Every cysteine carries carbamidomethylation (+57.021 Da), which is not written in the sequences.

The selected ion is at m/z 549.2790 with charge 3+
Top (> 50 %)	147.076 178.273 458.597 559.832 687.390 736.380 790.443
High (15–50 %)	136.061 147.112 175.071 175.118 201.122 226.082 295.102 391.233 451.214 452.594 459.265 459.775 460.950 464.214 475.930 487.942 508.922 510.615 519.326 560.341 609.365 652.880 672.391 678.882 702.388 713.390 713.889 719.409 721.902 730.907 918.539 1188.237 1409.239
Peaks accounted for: y1 +K 147.112; y3 +PF 391.233; y4 +K 519.326; y6 +AE 719.409; y7 +A 790.443; y8 +K 918.539; y8^2 459.775; y10^2 +SL 559.832; y11^2 +V 609.365; y12^2 +S 652.880; y13^2 +S[+79.9663] 736.380; b2 +SS 175.071; b9^2 464.214; y6-NH3 702.388; y13-H3PO4^2 687.390; y14-H3PO4^2 730.907; a2 147.076; internal-SL 201.122; y10^2 iso1 560.341
Best candidate: SSS[+79.9663]SVSLKAAEKPFK (favoured); else SSSS[+79.9663]VSLKAAEKPFK (outside chance)
Precursor neutral mass: 1644.815 Da

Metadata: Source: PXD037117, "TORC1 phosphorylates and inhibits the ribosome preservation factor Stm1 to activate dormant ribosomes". The study's record names Saccharomyces cerevisiae and Homo sapiens. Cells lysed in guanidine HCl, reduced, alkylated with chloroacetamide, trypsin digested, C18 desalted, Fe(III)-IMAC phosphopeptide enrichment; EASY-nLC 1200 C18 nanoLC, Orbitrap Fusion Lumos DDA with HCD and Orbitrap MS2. Recorded for this sample: extract: phosphopeptides (Fe(III)-IMAC enrichment). Data acquired on Orbitrap Fusion Lumos.